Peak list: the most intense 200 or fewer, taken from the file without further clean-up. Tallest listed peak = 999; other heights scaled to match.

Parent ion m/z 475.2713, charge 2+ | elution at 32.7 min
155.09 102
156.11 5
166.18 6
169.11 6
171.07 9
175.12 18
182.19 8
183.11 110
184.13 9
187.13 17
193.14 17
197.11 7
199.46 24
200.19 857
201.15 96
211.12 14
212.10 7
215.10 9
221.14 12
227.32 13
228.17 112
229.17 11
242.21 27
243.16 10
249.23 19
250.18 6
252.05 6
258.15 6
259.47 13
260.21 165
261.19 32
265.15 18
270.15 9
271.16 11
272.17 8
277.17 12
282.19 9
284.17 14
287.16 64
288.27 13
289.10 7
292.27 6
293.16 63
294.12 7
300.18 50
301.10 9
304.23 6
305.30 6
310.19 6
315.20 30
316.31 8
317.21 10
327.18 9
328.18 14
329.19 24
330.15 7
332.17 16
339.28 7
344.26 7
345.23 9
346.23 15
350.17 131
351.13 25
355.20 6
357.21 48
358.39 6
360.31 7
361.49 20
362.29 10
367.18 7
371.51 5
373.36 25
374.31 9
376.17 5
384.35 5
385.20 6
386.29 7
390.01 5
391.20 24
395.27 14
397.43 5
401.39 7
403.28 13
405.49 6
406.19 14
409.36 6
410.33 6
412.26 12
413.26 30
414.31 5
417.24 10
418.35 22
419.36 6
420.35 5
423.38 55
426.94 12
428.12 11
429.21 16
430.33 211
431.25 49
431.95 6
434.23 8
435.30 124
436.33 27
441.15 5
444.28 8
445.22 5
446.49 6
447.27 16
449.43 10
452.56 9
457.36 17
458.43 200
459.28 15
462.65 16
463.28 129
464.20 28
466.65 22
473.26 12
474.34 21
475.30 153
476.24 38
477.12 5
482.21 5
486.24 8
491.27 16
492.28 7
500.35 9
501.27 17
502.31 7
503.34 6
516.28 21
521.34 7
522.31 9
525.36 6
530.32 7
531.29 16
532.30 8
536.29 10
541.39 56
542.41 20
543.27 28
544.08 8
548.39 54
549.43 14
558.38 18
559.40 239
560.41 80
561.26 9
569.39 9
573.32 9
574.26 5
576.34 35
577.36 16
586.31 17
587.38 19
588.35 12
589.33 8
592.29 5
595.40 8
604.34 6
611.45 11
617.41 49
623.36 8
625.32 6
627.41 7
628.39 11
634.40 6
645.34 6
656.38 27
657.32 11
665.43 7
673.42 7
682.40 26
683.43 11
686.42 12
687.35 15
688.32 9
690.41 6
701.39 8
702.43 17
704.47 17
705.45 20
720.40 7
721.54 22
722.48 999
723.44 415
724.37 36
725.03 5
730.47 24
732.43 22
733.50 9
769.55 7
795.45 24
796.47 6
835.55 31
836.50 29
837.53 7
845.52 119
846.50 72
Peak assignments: 260.21: y2 +LK | 373.36: y3 +I | 430.33: y4 +G | 559.40: y5 +E | 722.48: y6 +Y | 835.55: y7 +I | 228.17: b2 +NI | 391.20: b3 +Y | 242.21: y2-18 | 413.26: y4-17 | 541.39: y5-18 | 705.45: y6-17 | 200.19: a2 | 374.31: y3 iso1 | 414.31: y4-17 iso1 | 431.25: y4 iso1 | 542.41: y5-18 iso1 | 723.44: y6 iso1
Proposed peptide: NIYEGILK (very strong, 99%)
Molecular formula: C44H72N10O13
Monoisotopic mass: 948.5280 Da
Mass error: +0.0 ppm
Intensity explained: 47%
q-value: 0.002
Measured neutral mass: 948.528 Da

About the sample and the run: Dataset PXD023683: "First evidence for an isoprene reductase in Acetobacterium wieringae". Pooled cell aggregates bead-beaten, 30 kDa filter washed, FASP with DTT/iodoacetamide and trypsin; nanoLC C18 30 min gradient, Orbitrap Fusion Lumos positive ESI data-dependent acquisition, label-free. Sample details: organism: enrichment culture (Acetobacterium wieringae and Comamonas sp.); material: cells; medium: H2/bicarbonate minimal medium; treatment: no isoprene; time: 10 days. Protein cleavage by trypsin. The mass spectrometer used was Orbitrap Fusion Lumos, with HCD as the fragmentation method. Fragments were measured at unit resolution, so match them within 0.5 m/z.